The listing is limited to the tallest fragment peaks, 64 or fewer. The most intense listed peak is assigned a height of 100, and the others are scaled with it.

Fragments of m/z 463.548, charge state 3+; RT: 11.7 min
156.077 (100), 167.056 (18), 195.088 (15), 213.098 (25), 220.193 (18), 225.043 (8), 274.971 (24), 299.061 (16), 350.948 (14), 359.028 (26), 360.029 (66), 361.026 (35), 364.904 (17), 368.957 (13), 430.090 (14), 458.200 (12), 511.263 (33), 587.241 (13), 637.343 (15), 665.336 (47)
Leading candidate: RPGAEPGHEGSTGH (high)
Modified residues: none; Elemental formula: C56H85N21O21; Calculated monoisotopic mass: 1387.6229 Da; Backbone bonds with an ion: 6 of 13; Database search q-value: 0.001; Cleavage: one end was not made by the enzyme; Stretches of unproven order: R1-E5, P6-G7, G10-T12
Assignments: 156.077: y1 | 195.088: y2-H2O | 213.098: y2 | 458.200: y5 | 511.263: b5 | 587.241: y6 | 637.343: a7 | 665.336: b7

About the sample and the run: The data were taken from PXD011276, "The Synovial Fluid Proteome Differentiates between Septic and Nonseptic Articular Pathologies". Derived from Equus caballus. Recorded for this sample: material: synovial fluid; health: osteochondrosis; extract: ProteoMiner low-abundance protein enrichment, on-bead tryptic digest. Protease: trypsin. The mass spectrometer was Q Exactive.